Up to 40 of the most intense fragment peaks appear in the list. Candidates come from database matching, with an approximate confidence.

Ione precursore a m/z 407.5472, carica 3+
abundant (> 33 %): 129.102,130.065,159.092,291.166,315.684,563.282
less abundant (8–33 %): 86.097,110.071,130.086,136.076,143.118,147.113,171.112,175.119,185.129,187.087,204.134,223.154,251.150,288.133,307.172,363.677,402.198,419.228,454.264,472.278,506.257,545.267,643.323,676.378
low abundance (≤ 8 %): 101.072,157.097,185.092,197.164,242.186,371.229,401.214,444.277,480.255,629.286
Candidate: KIETWGSQSGK
Chance of being right: 0.99
Mods: none | Formula: C53H85N15O18 | Explained intensity: 59% | Bonds covered: 9 of 10 | Source protein: Peptidyl-prolyl cis-trans isomerase (PSYICH_LOCUS8913, A0A9P0D042) | Position in protein: 182-192 | Observed mass: 1219.620 Da | Stretches of unproven order: K1-I2
Ions assigned:
86.10 → imm. L/I
101.07 → imm. Q
129.10 → y(1)-H2O
130.09 → y(1)-NH3
147.11 → y(1)
159.09 → imm. W
204.13 → y(2)
242.19 → b(2)
288.13 → internal TW
291.17 → y(3)
371.23 → b(3)
401.21 → y(4)-H2O
402.20 → y(4)-NH3
419.23 → y(4)
454.26 → b(4)-H2O
472.28 → b(4)
506.26 → y(5)
545.27 → y(6)-H2O
563.28 → y(6)

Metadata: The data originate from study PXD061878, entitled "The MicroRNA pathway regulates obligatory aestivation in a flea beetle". organism=Psylliodes chrysocephalus. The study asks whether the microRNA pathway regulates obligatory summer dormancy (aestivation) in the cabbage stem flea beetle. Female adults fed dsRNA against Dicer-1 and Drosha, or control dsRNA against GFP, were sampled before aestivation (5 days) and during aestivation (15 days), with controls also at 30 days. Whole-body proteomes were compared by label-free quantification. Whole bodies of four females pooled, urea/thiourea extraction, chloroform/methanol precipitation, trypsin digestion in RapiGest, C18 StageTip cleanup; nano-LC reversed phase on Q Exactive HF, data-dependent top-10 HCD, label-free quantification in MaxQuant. Recorded for this sample: material: whole body, adult females (pool of 4). Proteolysis was carried out with trypsin. The method of fragmentation was HCD.